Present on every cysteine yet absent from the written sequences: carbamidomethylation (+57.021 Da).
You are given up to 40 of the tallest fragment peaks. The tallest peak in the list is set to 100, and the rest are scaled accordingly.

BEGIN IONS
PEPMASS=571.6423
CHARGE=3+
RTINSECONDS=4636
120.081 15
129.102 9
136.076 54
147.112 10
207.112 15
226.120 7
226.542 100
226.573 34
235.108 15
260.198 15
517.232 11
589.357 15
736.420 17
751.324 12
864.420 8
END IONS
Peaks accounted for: y1 (147.112), y2 (260.198), y5 (589.357), y6 (736.420), b2 (235.108), b7 (751.324), b8 (864.420), y1-H2O (129.102), a2 (207.112), imm. F (120.081), imm. Y (136.076)
Plausible peptides:
1. YAGTDKDILFLTDLK 0.99
Molecular formula: C79H125N17O25; Calculated monoisotopic mass: 1711.9033 Da; Bonds covered: 7 of 14; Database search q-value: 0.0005; Species: Fervidobacterium gondwanense; Neutral mass: 1711.905 Da

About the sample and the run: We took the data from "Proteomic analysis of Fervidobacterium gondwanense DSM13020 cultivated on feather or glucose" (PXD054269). The sample analysed here came from Fervidobacterium gondwanense DSM 13020. The sample: strain: DSM 13020; genome: CP126501. enzyme=trypsin. Mass spectrometer: Orbitrap Exploris 480.